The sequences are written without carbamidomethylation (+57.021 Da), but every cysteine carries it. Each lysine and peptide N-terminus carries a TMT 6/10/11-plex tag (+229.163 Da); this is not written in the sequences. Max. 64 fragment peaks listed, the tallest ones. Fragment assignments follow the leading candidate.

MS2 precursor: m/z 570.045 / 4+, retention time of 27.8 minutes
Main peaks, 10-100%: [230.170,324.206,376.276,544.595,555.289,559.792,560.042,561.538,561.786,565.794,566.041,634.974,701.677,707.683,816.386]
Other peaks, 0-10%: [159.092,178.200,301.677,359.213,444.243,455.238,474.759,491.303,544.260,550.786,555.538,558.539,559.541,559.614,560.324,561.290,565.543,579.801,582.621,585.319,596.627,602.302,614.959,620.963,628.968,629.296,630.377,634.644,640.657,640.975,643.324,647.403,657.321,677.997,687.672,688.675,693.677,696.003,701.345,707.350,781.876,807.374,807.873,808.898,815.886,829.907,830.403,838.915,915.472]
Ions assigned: 376.276 = y1 +K, 491.303 = y2 +D, 647.403 = y3 +R, 324.206 = y3++, 474.759 = y5++ +WD, 359.213 = b1 +E, 301.677 = b3++ +SR, 915.472 = b6 +PSE, 815.886 = b11++, 544.260 = b11+++, 630.377 = y3-NH3, 829.907 = y11-NH3++, 585.319 = b3-NH3, 807.374 = b11-NH3++, 565.543 = precursor-H2O++++, 565.794 = precursor-NH3++++, 159.092 = immonium W, 230.170 = tag ion, 566.041 = precursor-NH3++++ isotope, 807.873 = b11-NH3++ isotope, 830.403 = y11-NH3++ isotope
Candidate peptides: {"ESRPSEEREWDRDK": 0.99}
Mods: only the fixed ones | Elemental formula: C90[13C]8H155N27[15N]2O33 | Monoisotopic mass: 2276.1551 Da | Bond coverage: 7 of 13 | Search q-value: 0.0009 | Observed mass: 2276.151 Da | Order not fixed by the main ion series: S2-R3, P4-E6, E7-E9, W10-D11

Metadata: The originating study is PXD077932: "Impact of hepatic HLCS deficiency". Sample: Mus musculus. Sample conditions: run type: fraction series; material: liver; genotype: Hlcs floxed; time: 24 h fasted; tmt mix: eGFP-injected control and iCre-injected Hlcs liver knockout; fraction: 8. The proteins underwent trypsin digestion. How were the spectra acquired? On Orbitrap Fusion Lumos, using HCD.